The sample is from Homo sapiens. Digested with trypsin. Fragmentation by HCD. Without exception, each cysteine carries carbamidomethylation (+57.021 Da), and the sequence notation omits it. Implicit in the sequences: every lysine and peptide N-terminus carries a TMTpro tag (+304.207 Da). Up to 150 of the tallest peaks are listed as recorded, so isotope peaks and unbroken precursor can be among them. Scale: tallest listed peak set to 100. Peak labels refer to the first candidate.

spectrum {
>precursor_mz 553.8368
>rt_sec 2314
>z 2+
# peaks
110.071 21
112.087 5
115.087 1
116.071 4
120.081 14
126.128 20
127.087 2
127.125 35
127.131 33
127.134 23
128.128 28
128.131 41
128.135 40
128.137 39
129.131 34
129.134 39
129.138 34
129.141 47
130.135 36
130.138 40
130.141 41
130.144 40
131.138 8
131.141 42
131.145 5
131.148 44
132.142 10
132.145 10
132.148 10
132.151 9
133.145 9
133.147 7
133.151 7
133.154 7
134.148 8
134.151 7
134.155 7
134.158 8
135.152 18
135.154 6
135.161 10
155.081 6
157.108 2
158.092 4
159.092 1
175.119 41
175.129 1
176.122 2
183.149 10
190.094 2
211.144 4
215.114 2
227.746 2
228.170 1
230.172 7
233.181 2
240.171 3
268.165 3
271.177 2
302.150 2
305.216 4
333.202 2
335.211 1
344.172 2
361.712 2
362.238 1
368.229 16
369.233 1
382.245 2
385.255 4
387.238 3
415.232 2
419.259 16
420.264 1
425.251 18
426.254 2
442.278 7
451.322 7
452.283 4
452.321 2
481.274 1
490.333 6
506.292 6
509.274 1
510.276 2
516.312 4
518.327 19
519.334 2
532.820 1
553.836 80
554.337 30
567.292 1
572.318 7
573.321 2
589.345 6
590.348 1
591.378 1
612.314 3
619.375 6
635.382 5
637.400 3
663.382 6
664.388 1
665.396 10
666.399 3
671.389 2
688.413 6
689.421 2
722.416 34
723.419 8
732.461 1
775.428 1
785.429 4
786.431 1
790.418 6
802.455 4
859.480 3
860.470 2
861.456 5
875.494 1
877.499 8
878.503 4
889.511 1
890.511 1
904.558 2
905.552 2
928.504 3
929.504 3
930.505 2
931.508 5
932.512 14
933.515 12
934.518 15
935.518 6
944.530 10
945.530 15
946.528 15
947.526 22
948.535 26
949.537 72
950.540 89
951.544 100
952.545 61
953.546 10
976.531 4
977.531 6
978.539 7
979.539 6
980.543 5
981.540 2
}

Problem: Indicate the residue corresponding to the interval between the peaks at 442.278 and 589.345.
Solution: The gap is 147.067, which matches phenylalanine (F), residue mass 147.068.

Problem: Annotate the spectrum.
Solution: [(175.119, "y_1 +R"), (385.255, "y_3 +PI"), (442.278, "y_4 +G"), (589.345, "y_5 +F"), (688.413, "y_6 +V"), (419.259, "b_1 +N"), (518.327, "b_2 +V"), (665.396, "b_3 +F"), (722.416, "b_4 +G"), (157.108, "y_1-H2O"), (158.092, "y_1-NH3"), (271.177, "y_2-NH3"), (368.229, "y_3-NH3"), (425.251, "y_4-NH3"), (572.318, "y_5-NH3"), (671.389, "y_6-NH3"), (490.333, "a_2"), (637.400, "a_3"), (553.836, "prec++"), (268.165, "internal GPI"), (302.150, "internal FGP"), (415.232, "internal FGPI"), (112.087, "immonium R-NH3"), (120.081, "immonium F"), (305.216, "tag ion"), (126.128, "reporter ion"), (127.125, "reporter ion"), (127.131, "reporter ion"), (127.134, "reporter ion"), (128.128, "reporter ion"), (128.131, "reporter ion"), (128.135, "reporter ion"), (128.137, "reporter ion"), (129.131, "reporter ion"), (129.134, "reporter ion"), (129.138, "reporter ion"), (129.141, "reporter ion"), (130.135, "reporter ion"), (130.138, "reporter ion"), (130.141, "reporter ion"), (130.144, "reporter ion"), (131.138, "reporter ion"), (131.141, "reporter ion"), (131.145, "reporter ion"), (131.148, "reporter ion"), (132.142, "reporter ion"), (132.145, "reporter ion"), (132.148, "reporter ion"), (132.151, "reporter ion"), (133.145, "reporter ion"), (133.147, "reporter ion"), (133.151, "reporter ion"), (133.154, "reporter ion"), (134.148, "reporter ion"), (134.151, "reporter ion"), (134.155, "reporter ion"), (134.158, "reporter ion"), (135.152, "reporter ion"), (135.154, "reporter ion"), (135.161, "reporter ion"), (176.122, "y_1 iso1"), (369.233, "y_3-NH3 iso1"), (420.264, "b_1 iso1"), (426.254, "y_4-NH3 iso1"), (519.334, "b_2 iso1"), (554.337, "prec++ iso1"), (573.321, "y_5-NH3 iso1"), (590.348, "y_5 iso1"), (666.399, "b_3 iso1"), (689.421, "y_6 iso1"), (723.419, "b_4 iso1")]

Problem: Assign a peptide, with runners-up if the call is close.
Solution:
* NVFGPIR (high, 95%)